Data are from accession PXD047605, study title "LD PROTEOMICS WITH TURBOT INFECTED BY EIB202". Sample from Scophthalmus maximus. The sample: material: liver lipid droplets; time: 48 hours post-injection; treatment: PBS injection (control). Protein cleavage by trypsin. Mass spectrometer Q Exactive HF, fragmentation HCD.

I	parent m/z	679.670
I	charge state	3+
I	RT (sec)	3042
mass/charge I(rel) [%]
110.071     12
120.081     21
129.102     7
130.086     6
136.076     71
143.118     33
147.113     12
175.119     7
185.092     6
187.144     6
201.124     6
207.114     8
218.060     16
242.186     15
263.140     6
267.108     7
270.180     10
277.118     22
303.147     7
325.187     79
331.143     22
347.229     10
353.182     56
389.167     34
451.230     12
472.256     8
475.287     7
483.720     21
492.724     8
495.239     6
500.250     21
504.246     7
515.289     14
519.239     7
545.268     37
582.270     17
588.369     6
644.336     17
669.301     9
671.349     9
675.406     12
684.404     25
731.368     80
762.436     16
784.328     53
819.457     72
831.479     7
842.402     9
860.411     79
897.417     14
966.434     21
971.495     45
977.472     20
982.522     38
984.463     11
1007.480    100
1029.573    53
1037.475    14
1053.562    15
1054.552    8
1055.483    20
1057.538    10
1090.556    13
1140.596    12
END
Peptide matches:
- HEALMSDLSAYGSSIQSLK - near certain, 99%
Calculated mass: 2035.9885 Da | Explained intensity: 36% | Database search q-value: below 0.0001 | Residues the ladder does not order: H1-E2, A3-L4, S17-L18
Explained peaks:
  110.071 imm H
  129.102 y1-H2O
  130.086 y1-NH3
  136.076 imm Y
  147.113 y1
  242.186 y2-H2O
  267.108 b2
  347.229 y3
  451.230 b4
  475.287 y4
  483.720 b9-H2O++
  492.724 b9++
  519.239 b10-H2O++
  582.270 b5
  588.369 y5
  669.301 b6
  675.406 y6
  762.436 y7
  784.328 b7
  819.457 y8
  897.417 b8
  966.434 b9-H2O
  982.522 y9
  1037.475 b10-H2O
  1053.562 y10
  1055.483 b10
  1140.596 y11